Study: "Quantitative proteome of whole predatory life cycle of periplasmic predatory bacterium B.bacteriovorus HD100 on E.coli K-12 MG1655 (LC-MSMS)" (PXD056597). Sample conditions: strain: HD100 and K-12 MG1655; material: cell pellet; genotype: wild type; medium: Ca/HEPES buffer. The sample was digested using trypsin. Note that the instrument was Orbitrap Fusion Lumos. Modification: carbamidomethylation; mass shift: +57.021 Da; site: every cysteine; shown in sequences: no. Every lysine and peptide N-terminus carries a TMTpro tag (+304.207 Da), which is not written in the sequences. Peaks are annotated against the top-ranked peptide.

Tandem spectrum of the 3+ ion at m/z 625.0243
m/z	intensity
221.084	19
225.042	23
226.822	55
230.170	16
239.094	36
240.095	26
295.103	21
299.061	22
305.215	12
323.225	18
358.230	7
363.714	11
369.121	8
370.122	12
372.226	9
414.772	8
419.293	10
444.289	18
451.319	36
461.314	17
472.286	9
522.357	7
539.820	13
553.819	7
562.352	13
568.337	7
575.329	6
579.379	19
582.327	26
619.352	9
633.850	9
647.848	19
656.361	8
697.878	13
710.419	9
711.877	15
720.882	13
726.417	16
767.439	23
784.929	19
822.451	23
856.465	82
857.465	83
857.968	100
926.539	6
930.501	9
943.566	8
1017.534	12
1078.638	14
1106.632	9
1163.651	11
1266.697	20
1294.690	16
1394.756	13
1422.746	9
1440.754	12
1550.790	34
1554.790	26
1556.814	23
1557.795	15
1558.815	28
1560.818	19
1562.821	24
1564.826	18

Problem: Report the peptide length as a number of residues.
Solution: Its length is 11 residues.

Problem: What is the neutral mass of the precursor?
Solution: Take the m/z, subtract 1.00728, multiply what remains by 3, and you get 1872.051 Da.

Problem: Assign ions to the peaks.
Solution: 451.319 = y1 | 582.327 = b8++ | 767.439 = y4 | 1266.697 = a9 | 579.379 = y2 | 647.848 = b9++ | 461.314 = b1 | 726.417 = b4-NH3 | 1294.690 = b9 | 711.877 = b10++ | 1078.638 = a7 | 697.878 = y10-H2O++ | 562.352 = y2-NH3 | 1394.756 = a10 | 305.215 = tag ion | 1017.534 = y6 | 363.714 = b4-NH3++ | 1163.651 = b8 | 619.352 = precursor-NH3+++ | 372.226 = b4++ | 1106.632 = b7 | 1422.746 = b10 | 930.501 = y5 | 472.286 = b6++ | 710.419 = y3 | 943.566 = b6 | 553.819 = b7++ | 926.539 = b6-NH3

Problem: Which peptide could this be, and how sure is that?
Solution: RPGQISYGMQK
Estimated confidence: 0.99
Could also be: none in contention

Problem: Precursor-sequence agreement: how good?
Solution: Error -1.4 ppm vs. calculated m/z 625.0252.

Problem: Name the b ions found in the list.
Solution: b1, b4, b6, b7, b8, b9 and b10.

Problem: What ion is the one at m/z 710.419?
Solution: The signal at m/z 710.419 corresponds to y3, namely the last 3 residues (MQK), charge 1+.